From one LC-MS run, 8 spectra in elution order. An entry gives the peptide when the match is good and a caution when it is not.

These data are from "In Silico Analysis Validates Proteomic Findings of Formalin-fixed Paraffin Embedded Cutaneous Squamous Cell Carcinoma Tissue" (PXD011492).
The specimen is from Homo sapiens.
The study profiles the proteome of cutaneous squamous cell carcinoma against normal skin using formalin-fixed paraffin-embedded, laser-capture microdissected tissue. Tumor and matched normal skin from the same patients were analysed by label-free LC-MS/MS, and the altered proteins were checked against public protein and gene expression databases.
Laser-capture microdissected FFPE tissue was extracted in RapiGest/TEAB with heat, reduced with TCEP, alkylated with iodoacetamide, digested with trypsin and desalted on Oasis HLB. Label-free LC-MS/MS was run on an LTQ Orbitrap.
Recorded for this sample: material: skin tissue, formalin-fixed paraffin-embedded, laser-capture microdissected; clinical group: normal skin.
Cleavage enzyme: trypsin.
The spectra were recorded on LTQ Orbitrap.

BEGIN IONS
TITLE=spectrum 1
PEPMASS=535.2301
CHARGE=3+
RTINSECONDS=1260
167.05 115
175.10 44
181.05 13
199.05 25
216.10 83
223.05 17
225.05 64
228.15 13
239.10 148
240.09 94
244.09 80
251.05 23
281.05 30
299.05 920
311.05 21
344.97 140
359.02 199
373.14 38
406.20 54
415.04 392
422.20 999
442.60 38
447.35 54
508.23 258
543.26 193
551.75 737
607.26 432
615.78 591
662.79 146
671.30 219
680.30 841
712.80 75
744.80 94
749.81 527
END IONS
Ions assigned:
mz,ion
406.20,y4
543.26,y5 +H
508.23,y10(2+)
551.75,y11(2+) +S
615.78,y12(2+) +Q
680.30,y13(2+) +E
244.09,b2 +NE
607.26,y12-NH3(2+)
671.30,y13-H2O(2+)
216.10,a2
Interpretation: NEEQSGDGSRHSGSR via the M+1 peak
Posterior probability: 90%
Calculated monoisotopic mass: 1601.6778 Da; Intensity explained: 45%; Protein: Filaggrin (FLG, P20930); Residues the ladder does not order: N1-E2, G6-R10, S12-R15

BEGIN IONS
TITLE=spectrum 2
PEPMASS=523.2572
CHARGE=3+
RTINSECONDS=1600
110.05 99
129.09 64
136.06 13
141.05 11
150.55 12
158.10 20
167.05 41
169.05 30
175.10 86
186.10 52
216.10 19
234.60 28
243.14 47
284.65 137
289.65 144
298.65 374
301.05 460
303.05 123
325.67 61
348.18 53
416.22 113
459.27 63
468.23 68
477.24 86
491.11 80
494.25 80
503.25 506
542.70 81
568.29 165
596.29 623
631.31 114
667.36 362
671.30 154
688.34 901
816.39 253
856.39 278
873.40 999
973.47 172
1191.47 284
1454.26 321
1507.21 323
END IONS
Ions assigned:
mz,ion
416.22,y4
503.25,y5 +S
631.31,y6 +Q
688.34,y7 +G
816.39,y8 +Q
873.40,y9 +G
494.25,y14(3+)
468.23,b4
596.29,b5 +Q
298.65,b5(2+)
348.18,b6(2+) +V
671.30,y7-NH3
856.39,y9-NH3
Interpretation: SRHSQVGQGQSSGPR
Posterior probability: 99%
Calculated monoisotopic mass: 1566.7611 Da; Intensity explained: 57%; Protein: Filaggrin (FLG, P20930); Peptide ends: one end was not made by the enzyme; Residues the ladder does not order: R2-S4, S12-R15

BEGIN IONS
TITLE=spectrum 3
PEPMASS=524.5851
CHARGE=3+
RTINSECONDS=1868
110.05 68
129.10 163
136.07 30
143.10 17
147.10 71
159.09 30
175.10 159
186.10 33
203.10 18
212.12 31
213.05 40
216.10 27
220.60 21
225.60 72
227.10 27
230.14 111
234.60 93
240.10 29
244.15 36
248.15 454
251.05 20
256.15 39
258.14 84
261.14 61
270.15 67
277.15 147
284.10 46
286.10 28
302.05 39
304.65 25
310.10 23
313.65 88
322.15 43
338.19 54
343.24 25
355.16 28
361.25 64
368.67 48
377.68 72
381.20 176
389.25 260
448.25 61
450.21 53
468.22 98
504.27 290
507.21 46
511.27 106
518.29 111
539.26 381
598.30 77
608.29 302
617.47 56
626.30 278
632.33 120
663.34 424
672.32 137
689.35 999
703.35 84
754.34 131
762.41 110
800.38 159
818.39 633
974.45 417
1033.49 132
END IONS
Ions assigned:
mz,ion
389.25,y3 +TIR
504.27,y4 +D
632.33,y5 +Q
689.35,y6 +G
818.39,y7 +E
1033.49,y9 +SQ
381.20,b3 +SRH
539.26,b5 +SA
626.30,b6 +S
313.65,b6(2+)
754.34,b7 +Q
377.68,b7(2+)
672.32,y6-NH3
800.38,y7-H2O
450.21,b4-H2O
608.29,b6-H2O
304.65,b6-H2O(2+)
368.67,b7-H2O(2+)
511.27,a5
598.30,a6
Interpretation: SRHSASQEGQDTIR
Posterior probability: 99%
Calculated monoisotopic mass: 1570.7448 Da; Intensity explained: 55%; Protein: Filaggrin (FLG, P20930); Peptide ends: one end was not made by the enzyme; Residues the ladder does not order: S1-H3, S4-A5, T12-R14

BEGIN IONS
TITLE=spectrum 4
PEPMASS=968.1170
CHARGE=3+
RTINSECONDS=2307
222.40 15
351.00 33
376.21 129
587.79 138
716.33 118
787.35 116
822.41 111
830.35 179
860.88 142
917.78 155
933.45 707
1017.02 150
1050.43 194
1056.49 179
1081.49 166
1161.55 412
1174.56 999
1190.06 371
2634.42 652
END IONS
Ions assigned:
mz,ion
933.45,y10
1174.56,y13 +P(ox)GA
587.79,y13(2+)
1161.55,y26(2+)
1190.06,y27(2+) +G
Interpretation: GPSGPQGP(ox)GGPPGPKGNSGEP(ox)GAP(ox)GSKGDTGAK
Posterior probability: 15%
Alternative assignments: GPSGPQGPGGPP(ox)GPKGNSGEP(ox)GAP(ox)GSKGDTGAK (prob. 15%)
Same sequence; the site is what is uncertain.

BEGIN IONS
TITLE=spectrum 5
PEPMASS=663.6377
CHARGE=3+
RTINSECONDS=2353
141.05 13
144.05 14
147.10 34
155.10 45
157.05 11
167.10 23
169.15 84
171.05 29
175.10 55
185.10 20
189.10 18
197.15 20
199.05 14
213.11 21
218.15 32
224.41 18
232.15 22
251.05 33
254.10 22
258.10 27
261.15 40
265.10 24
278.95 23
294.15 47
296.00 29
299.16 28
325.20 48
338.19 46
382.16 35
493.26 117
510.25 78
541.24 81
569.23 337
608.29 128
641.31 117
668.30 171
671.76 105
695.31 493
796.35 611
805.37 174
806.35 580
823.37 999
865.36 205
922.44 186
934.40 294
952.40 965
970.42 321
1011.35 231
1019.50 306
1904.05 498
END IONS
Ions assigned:
mz,ion
218.15,y2 +AK
493.26,y5 +SST
608.29,y6 +D
695.31,y7 +S
823.37,y8 +Q
922.44,y9 +V
1019.50,y10 +P
510.25,y10(2+)
569.23,b5
668.30,b6 +V
796.35,b7 +Q
970.42,b9 +SS
805.37,y8-H2O
806.35,y8-NH3
865.36,b8-H2O
952.40,b9-H2O
541.24,a5
Interpretation: DTASH(cam)VQSSPVQSDSSTAK
Posterior probability: 45%
Alternative assignments: (cam)-DTASHVQSSPVQSDSSTAK (prob. 20%)
Same sequence; the site is what is uncertain.

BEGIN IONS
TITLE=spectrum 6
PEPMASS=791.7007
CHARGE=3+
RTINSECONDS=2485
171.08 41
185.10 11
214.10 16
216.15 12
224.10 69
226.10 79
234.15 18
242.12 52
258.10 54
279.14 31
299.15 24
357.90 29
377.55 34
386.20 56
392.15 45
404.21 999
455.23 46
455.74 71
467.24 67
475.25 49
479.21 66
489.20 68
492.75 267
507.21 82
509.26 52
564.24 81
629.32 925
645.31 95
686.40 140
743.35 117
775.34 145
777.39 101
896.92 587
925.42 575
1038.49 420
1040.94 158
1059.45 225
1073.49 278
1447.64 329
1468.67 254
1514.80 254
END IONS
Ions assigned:
mz,ion
404.21,y4
475.25,y5 +A
629.32,y7 +PG
1073.49,y12
1468.67,y16
896.92,y20(2+)
925.42,y21(2+) +G
242.12,b3 +GPS
386.20,y4-H2O
224.10,b3-H2O
507.21,b6-NH3
564.24,b7-NH3
Interpretation: GPSGPQGP(ox)GGPP(ox)GPKGNSGEPGAP(ox)GSK
Posterior probability: 30%

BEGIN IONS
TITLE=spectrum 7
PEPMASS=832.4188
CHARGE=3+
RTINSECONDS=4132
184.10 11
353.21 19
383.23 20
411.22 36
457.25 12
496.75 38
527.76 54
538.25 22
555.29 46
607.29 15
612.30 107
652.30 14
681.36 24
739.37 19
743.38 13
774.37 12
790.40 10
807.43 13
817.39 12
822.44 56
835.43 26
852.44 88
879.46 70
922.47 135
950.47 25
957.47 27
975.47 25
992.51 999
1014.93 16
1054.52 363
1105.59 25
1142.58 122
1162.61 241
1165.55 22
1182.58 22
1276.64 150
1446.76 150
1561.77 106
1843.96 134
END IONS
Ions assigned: no assignments
Interpretation: unidentified

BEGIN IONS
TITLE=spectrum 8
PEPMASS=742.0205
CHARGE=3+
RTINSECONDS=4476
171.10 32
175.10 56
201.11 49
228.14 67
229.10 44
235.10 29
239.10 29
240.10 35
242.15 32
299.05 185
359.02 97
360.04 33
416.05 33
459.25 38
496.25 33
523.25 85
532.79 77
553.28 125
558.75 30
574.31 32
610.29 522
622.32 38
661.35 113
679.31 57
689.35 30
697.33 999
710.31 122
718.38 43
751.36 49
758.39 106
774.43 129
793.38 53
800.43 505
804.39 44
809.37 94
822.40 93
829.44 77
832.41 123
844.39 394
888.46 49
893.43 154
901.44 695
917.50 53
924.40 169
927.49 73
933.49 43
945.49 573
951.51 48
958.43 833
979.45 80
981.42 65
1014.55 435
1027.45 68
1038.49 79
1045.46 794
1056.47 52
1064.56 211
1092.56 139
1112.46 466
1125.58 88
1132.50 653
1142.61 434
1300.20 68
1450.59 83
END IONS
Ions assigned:
mz,ion
496.25,y4
553.28,y5 +G
610.29,y6 +G
697.33,y7 +S
844.39,y8 +F
958.43,y10 +GG
1045.46,y11 +S
1132.50,y12 +S
574.31,b6
661.35,b7 +S
774.43,b8 +L
888.46,b10 +GG
945.49,b11 +G
1092.56,b12 +F
679.31,y7-H2O
1027.45,y11-H2O
927.49,b11-H2O
917.50,a11
1064.56,a12
Interpretation: ISSSK(me)GSLGGGFSSGGFSGGSFSR
Posterior probability: 80%